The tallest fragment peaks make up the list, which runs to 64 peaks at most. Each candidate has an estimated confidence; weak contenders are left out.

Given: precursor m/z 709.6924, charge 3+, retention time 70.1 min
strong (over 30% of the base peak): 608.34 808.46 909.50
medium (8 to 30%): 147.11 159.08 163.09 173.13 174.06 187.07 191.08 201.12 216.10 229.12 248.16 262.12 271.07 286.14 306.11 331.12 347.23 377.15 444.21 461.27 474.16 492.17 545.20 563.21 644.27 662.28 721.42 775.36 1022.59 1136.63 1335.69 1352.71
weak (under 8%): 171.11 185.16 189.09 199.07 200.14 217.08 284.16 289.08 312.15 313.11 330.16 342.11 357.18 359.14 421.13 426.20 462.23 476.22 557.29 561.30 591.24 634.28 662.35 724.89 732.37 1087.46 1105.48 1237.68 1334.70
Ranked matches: {"ADW(kyn)DAVIDTNLTSLFNVTK": "90%"}
Theoretical neutral mass: 2126.0532 Da; Precursor mass error: +1.0 ppm; Explained intensity: 86%; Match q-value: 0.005
Assignments: 147.11 y1; 159.08 a2; 171.11 internal AV; 173.13 internal SL-CO; 187.07 b2; 189.09 internal TS; 199.07 internal DT-H2O; 201.12 internal SL; 216.10 internal TN; 217.08 internal DT; 229.12 internal ID; 248.16 y2; 262.12 internal FN; 286.14 internal DAV; 306.11 internal DW(kyn); 312.15 internal IDT-H2O; 313.11 internal DTN-H2O; 330.16 internal IDT; 331.12 internal DTN; 347.23 y3; 359.14 b3-H2O; 377.15 b3; 421.13 internal DW(kyn)D; 444.21 internal IDTN; 461.27 y4; 462.23 internal SLFN; 474.16 b4-H2O; 476.22 internal W(kyn)DAV; 492.17 b4; 545.20 b5-H2O; 563.21 b5; 608.34 y5; 634.28 a6; 644.27 b6-H2O; 662.28 b6; 721.42 y6; 724.89 y13-NH3 2+; 775.36 b7; 808.46 y7; 909.50 y8; 1022.59 y9; 1087.46 b10-H2O; 1105.48 b10; 1136.63 y10; 1237.68 y11; 1334.70 y12-H2O; 1335.69 y12-NH3; 1352.71 y12

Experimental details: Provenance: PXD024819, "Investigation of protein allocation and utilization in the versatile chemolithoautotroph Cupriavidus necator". The sample under study is from Cupriavidus necator H16. Sample conditions: strain: H16 (DSM 428); genome: GCA_000009285.2; material: whole cells; setting: chemostat steady state; medium: minimal medium, ammonium limitation (fructose carbon source); dilution rate: 0.25 per hour. Enzymatic digestion was performed using trypsin. Run on Q Exactive HF, fragmented with HCD.